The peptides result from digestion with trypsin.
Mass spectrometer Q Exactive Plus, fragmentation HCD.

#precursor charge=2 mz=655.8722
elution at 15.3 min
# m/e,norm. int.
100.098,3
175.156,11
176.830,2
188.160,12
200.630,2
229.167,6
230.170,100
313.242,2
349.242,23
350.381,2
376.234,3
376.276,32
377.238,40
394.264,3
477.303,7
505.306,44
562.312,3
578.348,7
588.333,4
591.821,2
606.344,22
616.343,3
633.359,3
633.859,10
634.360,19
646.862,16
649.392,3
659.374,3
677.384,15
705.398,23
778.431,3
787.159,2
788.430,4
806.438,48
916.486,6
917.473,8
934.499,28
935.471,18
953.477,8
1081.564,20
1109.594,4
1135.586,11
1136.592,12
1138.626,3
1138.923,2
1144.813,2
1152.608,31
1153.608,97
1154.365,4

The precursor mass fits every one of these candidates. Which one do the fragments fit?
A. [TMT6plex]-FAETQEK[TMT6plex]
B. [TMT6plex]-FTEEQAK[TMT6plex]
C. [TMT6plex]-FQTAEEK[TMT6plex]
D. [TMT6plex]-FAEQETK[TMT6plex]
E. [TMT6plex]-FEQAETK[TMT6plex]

C, peptide [TMT6plex]-FQTAEEK[TMT6plex]. b and y ions matched: 5 for A, 4 for B, 8 for C, 4 for D and 4 for E.

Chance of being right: 99%
Fragment ions:
230.170: whole tag
349.242: a1
376.276: y1
377.238: b1
477.303: a2
578.348: a3
588.333: b3-H2O
606.344: b3
616.343: y3-H2O
634.360: y3
646.862: precursor-H2O++
659.374: b4-H2O
677.384: b4
705.398: y4
788.430: y5-H2O
916.486: y6-H2O
934.499: y6
935.471: b6